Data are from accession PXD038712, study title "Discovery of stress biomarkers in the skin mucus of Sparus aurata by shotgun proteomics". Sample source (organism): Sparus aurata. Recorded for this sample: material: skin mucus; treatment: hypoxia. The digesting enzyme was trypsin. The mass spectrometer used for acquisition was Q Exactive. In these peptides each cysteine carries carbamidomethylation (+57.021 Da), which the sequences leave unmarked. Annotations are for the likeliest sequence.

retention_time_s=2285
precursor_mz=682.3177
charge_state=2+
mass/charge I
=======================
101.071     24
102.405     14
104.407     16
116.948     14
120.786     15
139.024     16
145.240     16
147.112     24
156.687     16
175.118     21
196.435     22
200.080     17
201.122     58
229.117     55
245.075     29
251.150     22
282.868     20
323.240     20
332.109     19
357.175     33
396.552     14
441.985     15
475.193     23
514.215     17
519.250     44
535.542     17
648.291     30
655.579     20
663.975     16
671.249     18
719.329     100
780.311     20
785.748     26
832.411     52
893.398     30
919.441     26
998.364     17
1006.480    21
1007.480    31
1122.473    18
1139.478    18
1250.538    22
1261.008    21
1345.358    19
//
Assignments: 175.118 [y1 +R] | 519.250 [y4 +TQD] | 648.291 [y5 +E] | 719.329 [y6 +A] | 832.411 [y7 +L] | 919.441 [y8 +S] | 1006.480 [y9 +S] | 1250.538 [y11 +DE] | 229.117 [b2 +ID] | 514.215 [b5-H2O] | 201.122 [a2] | 245.075 [int. DE] | 332.109 [int. DES] | 101.071 [Imm-Q]
Leading candidate: IDESSLAETQDR (confident, 99%)
Modifications: none
Elemental formula: C54H90N16O25
Calculated mass: 1362.6263 Da
Error: -4.0 ppm
Cleavages seen: 9 of 11
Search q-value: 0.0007
Residues whose order the peaks leave open: T9-D11